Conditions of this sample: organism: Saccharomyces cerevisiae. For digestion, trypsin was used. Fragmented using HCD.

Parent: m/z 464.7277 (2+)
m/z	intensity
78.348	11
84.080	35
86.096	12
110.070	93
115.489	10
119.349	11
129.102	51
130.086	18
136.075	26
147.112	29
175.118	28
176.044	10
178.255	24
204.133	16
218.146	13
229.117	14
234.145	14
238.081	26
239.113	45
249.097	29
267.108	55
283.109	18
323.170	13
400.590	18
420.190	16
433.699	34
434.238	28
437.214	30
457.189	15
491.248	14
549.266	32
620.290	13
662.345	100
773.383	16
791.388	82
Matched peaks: {"y1 +R": 175.118, "y4 +TAS": 434.238, "y5 +D": 549.266, "y6 +L": 662.345, "y7 +E": 791.388, "b2 +HE": 267.108, "y7-H2O": 773.383, "b2-H2O": 249.097, "a2": 239.113, "int. LD": 229.117, "imm(L/I)": 86.096, "imm(H)": 110.070}
Best match: HELDTASR 0.99
Chemical formula: C37H61N13O15
Matched intensity: 54%
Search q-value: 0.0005
Measured neutral mass: 927.441 Da
Stretches of unproven order: T5-S7